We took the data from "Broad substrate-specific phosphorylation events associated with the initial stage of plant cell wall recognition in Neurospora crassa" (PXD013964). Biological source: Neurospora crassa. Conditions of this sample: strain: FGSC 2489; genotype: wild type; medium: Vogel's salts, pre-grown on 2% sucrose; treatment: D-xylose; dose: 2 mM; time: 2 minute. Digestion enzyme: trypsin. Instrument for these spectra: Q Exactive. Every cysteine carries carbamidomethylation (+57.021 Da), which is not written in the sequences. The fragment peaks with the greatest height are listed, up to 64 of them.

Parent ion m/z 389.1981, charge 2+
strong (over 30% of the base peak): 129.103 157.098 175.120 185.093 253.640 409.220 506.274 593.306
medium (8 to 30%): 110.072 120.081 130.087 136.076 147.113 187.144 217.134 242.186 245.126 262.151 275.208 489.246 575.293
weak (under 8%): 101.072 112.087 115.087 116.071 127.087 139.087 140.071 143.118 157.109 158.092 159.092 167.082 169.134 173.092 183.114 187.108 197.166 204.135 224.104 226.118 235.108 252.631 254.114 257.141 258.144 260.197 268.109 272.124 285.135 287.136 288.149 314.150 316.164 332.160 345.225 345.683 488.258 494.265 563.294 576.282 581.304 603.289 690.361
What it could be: {"SPSPFSR": "very high"}
Mods: none
Chemical formula: C34H52N10O11
Bonds covered: 6 of 6
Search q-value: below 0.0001
Source protein: PH domain-containing protein (NCU00935, Q7SFB2)
Residues: 490-496
Taxon: Neurospora crassa
Precursor neutral mass: 776.382 Da
Order taken from the database: none
Fragment assignments:
112.09	imm(R-NH3)
120.08	imm(F)
157.10	a(2)
157.11	y(1)-H2O
158.09	y(1)-NH3
167.08	b(2)-H2O
175.12	y(1)
185.09	b(2)
235.11	FS internal
245.13	y(2)-NH3
253.64	y(4)(2+)
254.11	b(3)-H2O
262.15	y(2)
272.12	b(3)
288.15	y(5)-H2O(2+)
314.15	SPF-H2O internal
332.16	SPF internal
345.68	y(6)(2+)
409.22	y(3)
488.26	y(4)-H2O
489.25	y(4)-NH3
506.27	y(4)
575.29	y(5)-H2O
576.28	y(5)-NH3
593.31	y(5)
690.36	y(6)